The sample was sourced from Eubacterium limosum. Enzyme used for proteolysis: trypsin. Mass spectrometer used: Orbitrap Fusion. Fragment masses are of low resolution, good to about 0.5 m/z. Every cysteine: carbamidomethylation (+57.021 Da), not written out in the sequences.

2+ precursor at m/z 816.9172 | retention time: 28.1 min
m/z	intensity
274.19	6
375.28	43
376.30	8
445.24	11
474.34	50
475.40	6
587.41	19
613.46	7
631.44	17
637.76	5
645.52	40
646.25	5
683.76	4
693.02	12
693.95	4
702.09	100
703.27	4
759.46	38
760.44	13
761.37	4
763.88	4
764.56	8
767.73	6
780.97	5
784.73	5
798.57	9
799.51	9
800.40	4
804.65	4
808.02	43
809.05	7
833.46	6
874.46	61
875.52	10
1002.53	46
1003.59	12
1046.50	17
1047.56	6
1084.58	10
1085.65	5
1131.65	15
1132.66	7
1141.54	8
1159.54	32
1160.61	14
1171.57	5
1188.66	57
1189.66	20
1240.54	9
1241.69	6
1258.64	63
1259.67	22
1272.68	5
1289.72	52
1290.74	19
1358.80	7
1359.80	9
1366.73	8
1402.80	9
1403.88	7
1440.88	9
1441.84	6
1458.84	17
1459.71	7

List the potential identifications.
VMITGEQDGDIVTVR [0.99]

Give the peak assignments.
702.09	y13^2
1258.64	b12
874.46	y8
1188.66	y11
1289.72	y12
474.34	y4
1002.53	y9
808.02	p-18^2
375.28	y3
645.52	y12^2
759.46	y7
1159.54	b11
1259.67	b12 13C
1189.66	y11 13C
1290.74	y12 13C
587.41	y5
1046.50	b10
1458.84	b14
631.44	b6
1131.65	y10
1160.61	b11 13C
760.44	y7 13C
1003.59	y9 13C
693.02	y13-18^2
445.24	b4
875.52	y8 13C
1402.80	y13
1440.88	b14-18
1240.54	b12-18
1359.80	b13
1141.54	b11-18
376.30	y3 13C
613.46	b6-18
1459.71	b14 13C
1403.88	y13 13C
1132.66	y10 13C
274.19	y2
475.40	y4 13C
1047.56	b10 13C
1171.57	y11-17
1272.68	y12-17

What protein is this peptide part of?
histidine kinase (B2M23_06115, A0A0U3FTR4), residues 326 to 340 (shared; other genes: 1).